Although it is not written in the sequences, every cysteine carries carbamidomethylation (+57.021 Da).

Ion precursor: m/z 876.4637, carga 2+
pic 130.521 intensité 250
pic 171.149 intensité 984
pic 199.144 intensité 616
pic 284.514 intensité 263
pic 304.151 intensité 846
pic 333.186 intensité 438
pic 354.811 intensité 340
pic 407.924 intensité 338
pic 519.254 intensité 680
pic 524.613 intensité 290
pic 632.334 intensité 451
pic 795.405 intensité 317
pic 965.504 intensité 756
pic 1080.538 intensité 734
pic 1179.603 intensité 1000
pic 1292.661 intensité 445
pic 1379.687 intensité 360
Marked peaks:
m/z 333.186: y3 +SAR
m/z 519.254: y5 +GE
m/z 632.334: y6 +I
m/z 795.405: y7 +Y
m/z 965.504: y8 +K(ac)
m/z 1080.538: y9 +D
m/z 1179.603: y10 +V
m/z 1292.661: y11 +I
m/z 199.144: b2 +VV
m/z 171.149: a2
Proposed peptides:
* VVSSSIVDK(ac)YIGESAR: 0.99
Modified residues: acetylation on K9
Molecular formula: C76H126N20O27
Monoisotopic mass: 1750.9101 Da
Precursor mass error: +1.6 ppm
Bond coverage: 9 of 15
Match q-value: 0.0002
From protein: 26S proteasome regulatory subunit 10B (Psmc6, P62334)
Residues: 198-213

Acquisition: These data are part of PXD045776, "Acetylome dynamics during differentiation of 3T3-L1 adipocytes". Sample source (organism): Mus musculus. Experimental condition: strain: 3T3-L1; material: differentiating adipocyte cells; extract: acetyl-lysine peptide immunoaffinity enrichment. Protein cleavage by trypsin. The mass spectrometer used for acquisition was Q Exactive HF.